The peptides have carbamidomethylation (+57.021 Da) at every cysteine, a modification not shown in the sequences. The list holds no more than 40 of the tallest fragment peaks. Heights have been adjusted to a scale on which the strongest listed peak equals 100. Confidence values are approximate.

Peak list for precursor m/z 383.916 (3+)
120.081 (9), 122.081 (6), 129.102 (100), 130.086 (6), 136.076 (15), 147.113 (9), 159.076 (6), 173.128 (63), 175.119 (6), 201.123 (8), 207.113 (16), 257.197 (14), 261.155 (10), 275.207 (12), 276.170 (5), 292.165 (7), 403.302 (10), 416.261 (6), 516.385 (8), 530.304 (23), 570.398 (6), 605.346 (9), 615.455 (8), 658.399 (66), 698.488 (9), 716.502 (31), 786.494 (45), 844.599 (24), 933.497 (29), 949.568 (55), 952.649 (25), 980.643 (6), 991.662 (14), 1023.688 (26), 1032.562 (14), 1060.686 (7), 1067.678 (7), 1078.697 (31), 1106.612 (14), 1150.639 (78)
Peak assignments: 120.081 [imm(F)]; 129.102 [y1-H2O]; 130.086 [y1-NH3]; 147.113 [y1]; 159.076 [b2]; 257.197 [y2-H2O]; 275.207 [y2]; 403.302 [y3]; 516.385 [y4]; 615.455 [y5]; 698.488 [y6-H2O]; 716.502 [y6]; 844.599 [y7]; 991.662 [y8]; 1060.686 [y9-H2O]; 1078.697 [y9]
Potential peptides: {"ASFKTVIKKK": "near certain"}
Intensity explained: 35% | Bonds covered: 9 of 9 | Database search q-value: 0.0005 | Protein match: Coiled-coil domain-containing protein 15 (CCDC15, Q0P6D6) | Order taken from the database: none

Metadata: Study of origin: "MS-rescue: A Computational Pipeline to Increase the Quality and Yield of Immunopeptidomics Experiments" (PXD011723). The sample comes from Homo sapiens. There was no protease digestion in this experiment. Measurements were performed with Orbitrap Fusion Lumos as the instrument.